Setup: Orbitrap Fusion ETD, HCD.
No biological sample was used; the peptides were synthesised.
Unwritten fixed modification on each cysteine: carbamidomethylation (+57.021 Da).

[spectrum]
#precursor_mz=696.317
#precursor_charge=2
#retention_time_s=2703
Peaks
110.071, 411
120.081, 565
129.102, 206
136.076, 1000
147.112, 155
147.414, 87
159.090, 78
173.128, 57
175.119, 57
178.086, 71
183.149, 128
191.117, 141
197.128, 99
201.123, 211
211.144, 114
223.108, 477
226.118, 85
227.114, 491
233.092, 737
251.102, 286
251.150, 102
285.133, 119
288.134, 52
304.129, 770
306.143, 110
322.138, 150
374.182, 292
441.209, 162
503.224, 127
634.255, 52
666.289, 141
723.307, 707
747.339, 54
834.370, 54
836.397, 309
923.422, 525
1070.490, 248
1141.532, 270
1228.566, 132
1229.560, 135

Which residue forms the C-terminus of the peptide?
Alanine, A.

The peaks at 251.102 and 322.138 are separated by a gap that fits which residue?
A residue mass of 71.037, that of alanine (A), matches the observed gap of 71.036.

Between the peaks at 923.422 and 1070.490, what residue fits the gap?
Delta = 147.068; match: phenylalanine (F) (residue mass 147.068).

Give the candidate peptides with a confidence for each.
YSAFSLGYEFHA
How sure: 99%

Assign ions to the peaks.
- 110.071: imm. H
- 120.081: imm. F
- 136.076: imm. Y
- 173.128: internal SL-CO
- 201.123: internal SL
- 223.108: a2+
- 227.114: y2+
- 233.092: b2-H2O+
- 251.102: b2+
- 285.133: internal FH
- 288.134: internal SAF-H2O
- 304.129: b3-H2O+
- 306.143: internal SAF
- 322.138: b3+
- 374.182: y3+
- 503.224: y4+
- 666.289: y5+
- 723.307: y6+
- 836.397: y7+
- 923.422: y8+
- 1070.490: y9+
- 1141.532: y10+
- 1228.566: y11+
- 1229.560: y11+ isotope

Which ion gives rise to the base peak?
Identity of m/z 136.076: imm. Y - the immonium ion of tyrosine.

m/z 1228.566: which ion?
The annotation at m/z 1228.566 is y11+, which stands for the last 11 residues (SAFSLGYEFHA), charge 1+.